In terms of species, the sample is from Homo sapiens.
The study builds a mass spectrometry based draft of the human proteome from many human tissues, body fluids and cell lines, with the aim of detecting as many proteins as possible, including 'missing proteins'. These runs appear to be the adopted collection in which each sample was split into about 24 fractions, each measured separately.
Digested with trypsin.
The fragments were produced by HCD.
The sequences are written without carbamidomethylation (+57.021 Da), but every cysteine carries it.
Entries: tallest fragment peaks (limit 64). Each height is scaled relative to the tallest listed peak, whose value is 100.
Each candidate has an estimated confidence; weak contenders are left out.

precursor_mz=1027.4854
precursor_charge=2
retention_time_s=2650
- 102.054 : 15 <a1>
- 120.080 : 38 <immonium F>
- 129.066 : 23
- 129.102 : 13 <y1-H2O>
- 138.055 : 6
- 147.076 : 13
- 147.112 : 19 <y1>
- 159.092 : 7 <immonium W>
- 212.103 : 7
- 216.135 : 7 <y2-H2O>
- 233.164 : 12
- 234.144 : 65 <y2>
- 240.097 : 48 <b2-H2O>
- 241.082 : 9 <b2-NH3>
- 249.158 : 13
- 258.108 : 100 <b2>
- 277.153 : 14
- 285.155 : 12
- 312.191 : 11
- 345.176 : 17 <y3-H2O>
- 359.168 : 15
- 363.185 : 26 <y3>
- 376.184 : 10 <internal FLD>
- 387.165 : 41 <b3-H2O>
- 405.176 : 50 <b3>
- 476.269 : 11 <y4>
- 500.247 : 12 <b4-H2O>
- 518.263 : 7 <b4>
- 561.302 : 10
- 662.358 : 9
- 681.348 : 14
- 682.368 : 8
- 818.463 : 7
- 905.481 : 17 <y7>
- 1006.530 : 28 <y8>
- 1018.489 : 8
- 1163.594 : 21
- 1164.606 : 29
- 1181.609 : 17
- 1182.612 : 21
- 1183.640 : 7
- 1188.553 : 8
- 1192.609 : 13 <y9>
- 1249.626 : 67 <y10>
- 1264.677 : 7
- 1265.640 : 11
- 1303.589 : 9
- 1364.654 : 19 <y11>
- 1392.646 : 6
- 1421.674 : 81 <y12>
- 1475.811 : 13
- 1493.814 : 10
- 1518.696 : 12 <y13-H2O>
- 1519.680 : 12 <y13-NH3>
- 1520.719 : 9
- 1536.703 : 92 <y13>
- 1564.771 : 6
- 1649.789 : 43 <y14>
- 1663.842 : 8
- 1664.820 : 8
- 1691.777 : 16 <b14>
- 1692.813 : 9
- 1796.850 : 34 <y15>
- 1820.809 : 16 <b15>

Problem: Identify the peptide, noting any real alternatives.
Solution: EQFLDGDGWTSRWIESK
Confidence in the match: 99%

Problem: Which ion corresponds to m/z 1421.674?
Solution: The peak at m/z 1421.674 is the ion y12, which here means the last 12 residues (GDGWTSRWIESK), charge 1+.

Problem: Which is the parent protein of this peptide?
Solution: Calreticulin (CALR, P27797), residues 25 to 41.

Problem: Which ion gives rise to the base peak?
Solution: The peak at m/z 258.108 is assigned to b2, which represents the first 2 residues (EQ), charge 1+.

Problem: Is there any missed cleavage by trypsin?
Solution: Total missed: 1 (after R12).